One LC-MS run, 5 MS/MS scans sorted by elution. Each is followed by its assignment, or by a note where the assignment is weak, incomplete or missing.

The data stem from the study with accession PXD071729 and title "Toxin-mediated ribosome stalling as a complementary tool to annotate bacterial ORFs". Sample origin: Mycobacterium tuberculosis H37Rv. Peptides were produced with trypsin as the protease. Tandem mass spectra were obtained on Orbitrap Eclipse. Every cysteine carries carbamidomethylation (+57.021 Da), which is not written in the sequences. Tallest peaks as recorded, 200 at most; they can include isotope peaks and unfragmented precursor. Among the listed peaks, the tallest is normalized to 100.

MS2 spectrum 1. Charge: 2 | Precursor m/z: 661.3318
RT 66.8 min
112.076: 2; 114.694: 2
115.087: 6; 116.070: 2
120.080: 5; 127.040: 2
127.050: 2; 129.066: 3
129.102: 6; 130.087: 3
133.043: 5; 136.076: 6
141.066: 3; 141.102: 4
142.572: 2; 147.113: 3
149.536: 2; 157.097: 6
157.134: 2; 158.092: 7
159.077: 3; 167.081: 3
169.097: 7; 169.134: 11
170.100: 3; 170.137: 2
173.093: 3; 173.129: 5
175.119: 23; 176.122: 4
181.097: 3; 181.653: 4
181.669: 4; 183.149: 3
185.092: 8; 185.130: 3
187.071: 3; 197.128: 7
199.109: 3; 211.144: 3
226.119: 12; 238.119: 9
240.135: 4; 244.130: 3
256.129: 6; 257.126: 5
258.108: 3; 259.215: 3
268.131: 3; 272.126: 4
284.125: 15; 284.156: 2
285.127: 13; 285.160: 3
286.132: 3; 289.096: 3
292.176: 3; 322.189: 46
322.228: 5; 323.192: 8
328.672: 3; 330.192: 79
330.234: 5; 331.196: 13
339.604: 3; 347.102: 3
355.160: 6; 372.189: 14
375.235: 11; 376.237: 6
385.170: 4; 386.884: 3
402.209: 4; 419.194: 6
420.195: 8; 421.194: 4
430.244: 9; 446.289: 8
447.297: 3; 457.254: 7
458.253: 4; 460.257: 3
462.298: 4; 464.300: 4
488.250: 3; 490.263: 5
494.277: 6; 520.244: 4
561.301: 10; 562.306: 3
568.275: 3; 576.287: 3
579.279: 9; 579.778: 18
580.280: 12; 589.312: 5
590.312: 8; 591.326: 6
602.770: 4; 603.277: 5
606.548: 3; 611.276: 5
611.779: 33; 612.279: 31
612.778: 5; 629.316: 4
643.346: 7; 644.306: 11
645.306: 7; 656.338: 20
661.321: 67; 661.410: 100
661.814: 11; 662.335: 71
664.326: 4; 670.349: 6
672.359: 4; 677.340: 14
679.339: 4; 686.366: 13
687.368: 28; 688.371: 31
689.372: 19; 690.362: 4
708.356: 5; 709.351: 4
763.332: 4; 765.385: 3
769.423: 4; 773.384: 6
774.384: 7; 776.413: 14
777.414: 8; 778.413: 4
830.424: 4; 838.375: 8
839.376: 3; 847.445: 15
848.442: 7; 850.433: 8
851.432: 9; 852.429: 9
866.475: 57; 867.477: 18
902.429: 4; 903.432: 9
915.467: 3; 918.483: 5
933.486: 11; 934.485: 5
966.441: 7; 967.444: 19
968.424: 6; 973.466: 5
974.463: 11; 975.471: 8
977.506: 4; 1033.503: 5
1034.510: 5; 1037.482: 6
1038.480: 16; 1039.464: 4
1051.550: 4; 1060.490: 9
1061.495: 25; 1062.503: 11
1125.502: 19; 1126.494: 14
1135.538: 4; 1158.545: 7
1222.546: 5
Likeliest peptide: unassigned
Some peaks fit a peptide that may have been co-isolated: DGVGQPLPEPASR (2+), giving 175.119 y1, 272.126 b3, 430.244 y4, 656.338 y6, 769.423 y7, 866.475 y8, 1051.550 y10

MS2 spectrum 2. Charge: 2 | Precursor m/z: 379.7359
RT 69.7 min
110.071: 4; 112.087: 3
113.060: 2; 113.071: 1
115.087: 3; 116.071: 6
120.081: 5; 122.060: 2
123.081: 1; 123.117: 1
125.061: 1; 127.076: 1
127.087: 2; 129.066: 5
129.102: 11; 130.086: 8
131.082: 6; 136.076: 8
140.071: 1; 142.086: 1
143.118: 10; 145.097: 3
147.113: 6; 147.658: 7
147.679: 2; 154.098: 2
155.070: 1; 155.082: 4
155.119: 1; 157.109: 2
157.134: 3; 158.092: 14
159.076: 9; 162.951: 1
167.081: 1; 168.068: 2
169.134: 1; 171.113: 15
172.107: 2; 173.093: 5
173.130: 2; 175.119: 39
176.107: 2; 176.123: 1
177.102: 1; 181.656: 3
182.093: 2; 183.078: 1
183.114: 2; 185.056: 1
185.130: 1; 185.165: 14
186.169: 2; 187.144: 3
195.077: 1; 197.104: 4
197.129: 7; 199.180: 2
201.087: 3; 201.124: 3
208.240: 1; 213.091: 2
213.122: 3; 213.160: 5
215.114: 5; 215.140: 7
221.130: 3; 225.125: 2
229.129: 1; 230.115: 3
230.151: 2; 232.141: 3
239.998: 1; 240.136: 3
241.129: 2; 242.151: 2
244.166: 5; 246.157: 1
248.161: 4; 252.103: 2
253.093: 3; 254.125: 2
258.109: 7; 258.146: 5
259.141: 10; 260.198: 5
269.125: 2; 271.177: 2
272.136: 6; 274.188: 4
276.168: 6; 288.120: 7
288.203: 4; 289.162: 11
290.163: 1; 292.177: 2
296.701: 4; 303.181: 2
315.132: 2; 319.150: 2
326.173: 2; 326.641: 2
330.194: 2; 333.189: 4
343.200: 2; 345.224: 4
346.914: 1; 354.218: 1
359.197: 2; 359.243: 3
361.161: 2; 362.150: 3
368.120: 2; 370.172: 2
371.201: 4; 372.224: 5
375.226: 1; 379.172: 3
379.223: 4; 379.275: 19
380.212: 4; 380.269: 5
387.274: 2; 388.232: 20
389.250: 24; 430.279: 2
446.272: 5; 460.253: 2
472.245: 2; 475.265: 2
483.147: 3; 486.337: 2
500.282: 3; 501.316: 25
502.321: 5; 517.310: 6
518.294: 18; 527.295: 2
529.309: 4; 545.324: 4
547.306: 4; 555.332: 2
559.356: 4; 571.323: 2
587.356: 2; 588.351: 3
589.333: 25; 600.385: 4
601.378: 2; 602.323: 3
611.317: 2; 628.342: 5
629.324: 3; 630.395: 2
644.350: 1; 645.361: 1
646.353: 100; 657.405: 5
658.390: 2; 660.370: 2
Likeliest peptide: IGSRAVR - long shot
Fragment matches: 175.119 y1 +R, 274.188 y2 +V, 345.224 y3 +A, 588.351 y5 +SR, 171.113 b2 +IG, 258.146 b3 +S, 157.109 y1-H2O, 158.092 y1-NH3, 240.136 b3-H2O, 143.118 a2, 230.151 a3, 112.087 imm R-NH3, 176.123 y1 iso1
Further peaks fit a co-eluting peptide: LGAELTR (2+), giving 242.151 b3, 276.168 y2, 389.250 y3, 518.294 y4, 589.333 y5, 646.353 y6

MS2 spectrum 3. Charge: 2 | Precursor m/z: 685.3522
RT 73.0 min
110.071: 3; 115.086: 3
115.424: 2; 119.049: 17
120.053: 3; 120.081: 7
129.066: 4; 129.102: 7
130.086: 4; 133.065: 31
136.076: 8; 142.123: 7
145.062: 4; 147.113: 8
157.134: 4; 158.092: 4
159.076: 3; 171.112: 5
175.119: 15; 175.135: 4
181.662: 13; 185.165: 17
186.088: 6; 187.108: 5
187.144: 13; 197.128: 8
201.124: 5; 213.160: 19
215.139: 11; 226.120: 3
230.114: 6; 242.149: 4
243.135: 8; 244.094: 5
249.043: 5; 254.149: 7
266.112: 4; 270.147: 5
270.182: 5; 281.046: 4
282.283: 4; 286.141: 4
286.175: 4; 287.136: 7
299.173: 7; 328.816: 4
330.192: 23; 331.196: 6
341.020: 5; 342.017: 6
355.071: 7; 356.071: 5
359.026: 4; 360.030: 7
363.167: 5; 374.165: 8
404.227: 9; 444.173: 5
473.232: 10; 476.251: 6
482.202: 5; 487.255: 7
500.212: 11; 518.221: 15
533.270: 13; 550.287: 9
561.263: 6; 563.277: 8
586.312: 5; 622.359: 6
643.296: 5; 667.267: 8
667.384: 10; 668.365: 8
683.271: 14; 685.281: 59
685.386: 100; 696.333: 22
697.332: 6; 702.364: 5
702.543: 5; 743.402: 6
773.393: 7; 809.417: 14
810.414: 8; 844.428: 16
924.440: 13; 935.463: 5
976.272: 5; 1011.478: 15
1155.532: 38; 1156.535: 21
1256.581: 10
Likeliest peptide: unassigned
Some peaks fit a peptide that may have been co-isolated: LTGSSDLYEATGR (2+), giving 175.119 y1, 215.139 b2, 404.227 y4, 533.270 y5, 696.333 y6, 809.417 y7, 924.440 y8, 1011.478 y9, 1155.532 y11, 1256.581 y12

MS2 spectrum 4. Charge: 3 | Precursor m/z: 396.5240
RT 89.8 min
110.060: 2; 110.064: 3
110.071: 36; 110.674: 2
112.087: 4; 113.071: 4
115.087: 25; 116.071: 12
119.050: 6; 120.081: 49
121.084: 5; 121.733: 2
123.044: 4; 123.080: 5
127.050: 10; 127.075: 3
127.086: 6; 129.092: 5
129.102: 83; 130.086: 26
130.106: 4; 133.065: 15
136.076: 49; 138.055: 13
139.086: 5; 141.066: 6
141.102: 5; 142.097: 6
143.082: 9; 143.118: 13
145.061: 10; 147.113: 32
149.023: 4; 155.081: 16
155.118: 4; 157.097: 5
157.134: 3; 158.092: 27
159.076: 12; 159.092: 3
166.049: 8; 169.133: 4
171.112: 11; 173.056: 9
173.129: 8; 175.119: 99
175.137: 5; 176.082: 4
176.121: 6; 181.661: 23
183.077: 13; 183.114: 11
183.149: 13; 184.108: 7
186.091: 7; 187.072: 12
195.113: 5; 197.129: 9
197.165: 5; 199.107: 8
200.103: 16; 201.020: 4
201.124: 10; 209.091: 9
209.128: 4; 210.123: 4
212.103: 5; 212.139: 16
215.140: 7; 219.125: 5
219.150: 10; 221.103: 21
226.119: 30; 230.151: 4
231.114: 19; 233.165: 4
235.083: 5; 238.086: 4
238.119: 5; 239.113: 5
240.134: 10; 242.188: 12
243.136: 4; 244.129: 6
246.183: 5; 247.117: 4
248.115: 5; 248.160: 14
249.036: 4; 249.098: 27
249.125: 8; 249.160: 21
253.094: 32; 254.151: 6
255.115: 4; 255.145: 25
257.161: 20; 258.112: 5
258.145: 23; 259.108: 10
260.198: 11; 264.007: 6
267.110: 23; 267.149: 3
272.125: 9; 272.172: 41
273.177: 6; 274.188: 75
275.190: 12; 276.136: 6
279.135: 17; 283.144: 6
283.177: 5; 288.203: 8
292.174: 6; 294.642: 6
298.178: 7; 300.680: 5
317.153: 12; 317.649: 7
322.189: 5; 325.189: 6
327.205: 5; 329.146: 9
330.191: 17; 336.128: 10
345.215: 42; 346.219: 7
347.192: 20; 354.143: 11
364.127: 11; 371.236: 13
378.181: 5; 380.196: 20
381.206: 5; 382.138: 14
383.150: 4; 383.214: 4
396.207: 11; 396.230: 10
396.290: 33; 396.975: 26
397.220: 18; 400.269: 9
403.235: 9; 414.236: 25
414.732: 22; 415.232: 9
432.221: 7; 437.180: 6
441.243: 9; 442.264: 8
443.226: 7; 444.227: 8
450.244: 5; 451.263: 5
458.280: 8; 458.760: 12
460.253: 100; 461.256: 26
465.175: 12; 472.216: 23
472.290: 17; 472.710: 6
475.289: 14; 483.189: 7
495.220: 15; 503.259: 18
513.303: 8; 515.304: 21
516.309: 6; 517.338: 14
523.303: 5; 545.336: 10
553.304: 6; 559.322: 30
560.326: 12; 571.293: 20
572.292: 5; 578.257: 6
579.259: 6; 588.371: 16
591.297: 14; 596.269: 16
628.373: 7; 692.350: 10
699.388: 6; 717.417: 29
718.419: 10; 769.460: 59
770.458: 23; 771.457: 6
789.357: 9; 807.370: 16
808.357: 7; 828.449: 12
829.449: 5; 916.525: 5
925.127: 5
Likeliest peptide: unidentified
Some peaks fit a peptide that may have been co-isolated: DGVAQELKAEK (3+), giving 147.113 y1, 173.056 b2, 272.125 b3, 347.192 y3, 475.289 y4, 588.371 y5, 717.417 y6

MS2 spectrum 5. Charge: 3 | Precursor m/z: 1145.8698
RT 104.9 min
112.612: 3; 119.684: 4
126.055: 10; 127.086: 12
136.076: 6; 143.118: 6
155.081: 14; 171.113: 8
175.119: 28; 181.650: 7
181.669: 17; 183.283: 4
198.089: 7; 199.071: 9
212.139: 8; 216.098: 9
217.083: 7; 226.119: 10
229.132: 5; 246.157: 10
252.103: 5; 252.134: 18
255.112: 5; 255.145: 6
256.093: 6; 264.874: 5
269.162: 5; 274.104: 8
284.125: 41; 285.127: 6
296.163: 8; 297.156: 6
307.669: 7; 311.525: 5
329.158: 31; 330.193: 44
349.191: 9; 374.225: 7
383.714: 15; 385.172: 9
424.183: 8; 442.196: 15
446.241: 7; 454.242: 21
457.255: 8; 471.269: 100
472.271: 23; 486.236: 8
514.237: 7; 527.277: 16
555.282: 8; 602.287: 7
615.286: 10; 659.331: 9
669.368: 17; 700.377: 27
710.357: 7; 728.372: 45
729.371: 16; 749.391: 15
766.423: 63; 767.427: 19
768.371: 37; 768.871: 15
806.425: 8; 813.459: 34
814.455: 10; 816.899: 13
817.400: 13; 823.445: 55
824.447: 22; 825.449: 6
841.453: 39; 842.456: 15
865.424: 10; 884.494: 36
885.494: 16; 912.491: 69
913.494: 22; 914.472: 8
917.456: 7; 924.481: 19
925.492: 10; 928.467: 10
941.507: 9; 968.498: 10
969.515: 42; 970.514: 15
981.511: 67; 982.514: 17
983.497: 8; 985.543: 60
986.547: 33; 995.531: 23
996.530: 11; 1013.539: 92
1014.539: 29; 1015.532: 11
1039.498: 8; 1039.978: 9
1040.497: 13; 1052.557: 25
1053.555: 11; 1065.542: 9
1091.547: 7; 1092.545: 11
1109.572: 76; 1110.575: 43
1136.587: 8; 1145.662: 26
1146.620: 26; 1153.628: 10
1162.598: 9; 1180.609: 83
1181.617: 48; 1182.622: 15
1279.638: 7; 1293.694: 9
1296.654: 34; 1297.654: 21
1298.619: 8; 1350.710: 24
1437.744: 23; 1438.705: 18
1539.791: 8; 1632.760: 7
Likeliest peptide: ASELGGSQSGGYTYPPGPPPPPYSYGGPFGGPSPR - toss-up
Fragment matches: 175.119 y1 +R, 928.467 y10, 1091.547 y11 +Y, 1438.705 y14 +PYS, 768.371 y15++ +P, 1632.760 y16 +P, 816.899 y16++, 865.424 y17++ +P, 1039.498 y21++, 602.287 b7, 255.145 y2-NH3, 136.076 imm Y, 768.871 y15++ iso1, 817.400 y16++ iso1
Further peaks fit a co-eluting peptide: RGDNATLLATPADTGLSQSESGIAGAGTGPPTPGAAR (3+), giving 246.157 y2, 329.158 b3, 471.269 y5, 514.237 b5, 615.286 b6, 669.368 y7, 728.372 b7, 766.423 y8, 823.445 y9, 841.453 b8, 912.491 b9, 981.511 y11, 1013.539 b10, 1052.557 y12, 1109.572 y13, 1180.609 y14, 1293.694 y15, 1296.654 b13, 1350.710 y16, 1437.744 y17